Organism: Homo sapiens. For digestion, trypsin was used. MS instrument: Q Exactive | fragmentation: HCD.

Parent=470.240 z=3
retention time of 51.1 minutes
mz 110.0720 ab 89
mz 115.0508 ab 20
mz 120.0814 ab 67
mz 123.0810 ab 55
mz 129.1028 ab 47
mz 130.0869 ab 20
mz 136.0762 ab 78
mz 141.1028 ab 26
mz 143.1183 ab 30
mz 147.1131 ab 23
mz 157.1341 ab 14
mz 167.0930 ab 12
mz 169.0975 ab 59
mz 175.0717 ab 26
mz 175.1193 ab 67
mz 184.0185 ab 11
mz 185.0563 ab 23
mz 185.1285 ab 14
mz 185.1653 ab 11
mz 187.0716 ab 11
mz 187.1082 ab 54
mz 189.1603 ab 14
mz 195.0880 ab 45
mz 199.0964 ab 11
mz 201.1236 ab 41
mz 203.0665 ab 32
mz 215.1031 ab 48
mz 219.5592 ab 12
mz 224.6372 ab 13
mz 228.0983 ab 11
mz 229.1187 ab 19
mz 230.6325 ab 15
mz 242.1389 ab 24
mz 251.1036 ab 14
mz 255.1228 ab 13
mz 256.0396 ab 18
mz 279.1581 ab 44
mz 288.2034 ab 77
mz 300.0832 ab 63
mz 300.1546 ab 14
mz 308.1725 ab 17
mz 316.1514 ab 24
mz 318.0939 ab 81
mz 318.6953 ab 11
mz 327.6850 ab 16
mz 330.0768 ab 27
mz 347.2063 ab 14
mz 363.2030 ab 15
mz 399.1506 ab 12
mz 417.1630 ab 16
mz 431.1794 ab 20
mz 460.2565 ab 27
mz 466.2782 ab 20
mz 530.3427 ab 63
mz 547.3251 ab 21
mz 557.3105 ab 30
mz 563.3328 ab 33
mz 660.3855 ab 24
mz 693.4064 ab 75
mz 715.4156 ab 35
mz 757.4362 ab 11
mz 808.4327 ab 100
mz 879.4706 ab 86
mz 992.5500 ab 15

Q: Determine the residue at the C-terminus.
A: R = arginine.

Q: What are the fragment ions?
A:
136.0762	Imm-Y
175.1193	y1
187.1082	a2
215.1031	b2
288.2034	y2
300.0832	int(DSD-H2O)
300.1546	int(DLA)
316.1514	int(SDL)
318.0939	int(DSD)
347.2063	y4++
399.1506	b4-H2O
417.1630	b4
431.1794	int(DSDL)
530.3427	y3
693.4064	y4
808.4327	y5
879.4706	y6
992.5500	y7

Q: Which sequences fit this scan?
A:
#1 VDSDLADYK[GG]LR (prob. 99%)
Apparently also in the isolation window: APPPPPPPPPPPPR/3 at m/z 470.93, with b2 169.0975, b4 363.2030, b5 460.2565, y4 466.2782, b6 557.3105, y5 563.3328, y6 660.3855, y7 757.4362